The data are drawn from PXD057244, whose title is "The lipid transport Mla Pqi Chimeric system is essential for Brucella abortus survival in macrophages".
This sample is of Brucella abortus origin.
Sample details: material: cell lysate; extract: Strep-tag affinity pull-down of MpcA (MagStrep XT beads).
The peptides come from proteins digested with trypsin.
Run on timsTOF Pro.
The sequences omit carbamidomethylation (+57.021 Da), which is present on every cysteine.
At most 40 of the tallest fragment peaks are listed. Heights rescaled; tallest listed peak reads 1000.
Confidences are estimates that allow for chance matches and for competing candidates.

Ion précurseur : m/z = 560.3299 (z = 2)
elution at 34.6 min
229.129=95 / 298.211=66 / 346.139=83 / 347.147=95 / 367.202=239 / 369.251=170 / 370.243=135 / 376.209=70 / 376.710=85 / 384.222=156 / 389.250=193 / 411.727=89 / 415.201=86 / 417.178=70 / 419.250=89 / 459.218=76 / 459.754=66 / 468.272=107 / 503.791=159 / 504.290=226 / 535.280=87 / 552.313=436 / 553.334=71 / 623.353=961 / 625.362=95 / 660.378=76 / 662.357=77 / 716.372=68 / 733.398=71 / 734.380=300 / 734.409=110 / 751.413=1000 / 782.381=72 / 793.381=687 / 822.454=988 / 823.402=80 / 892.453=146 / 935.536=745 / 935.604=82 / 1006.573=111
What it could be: {"LALAQAYLTR": "near certain"}
PTMs: none; Theoretical neutral mass: 1118.6448 Da; Mass error: +0.4 ppm; Backbone bonds with an ion: 7 of 9; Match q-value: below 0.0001; Measured neutral mass: 1118.645 Da; Order not fixed by the main ion series: L8-R10
Peak annotations: 298.21 (b3), 367.20 (y6-H2O++), 369.25 (b4), 376.21 (y6++), 389.25 (y3), 411.73 (y7++), 459.75 (y8-NH3++), 468.27 (y8++), 503.79 (y9++), 535.28 (y4-NH3), 552.31 (y4), 623.35 (y5), 733.40 (y6-H2O), 734.38 (y6-NH3), 751.41 (y6), 822.45 (y7), 935.54 (y8), 1006.57 (y9)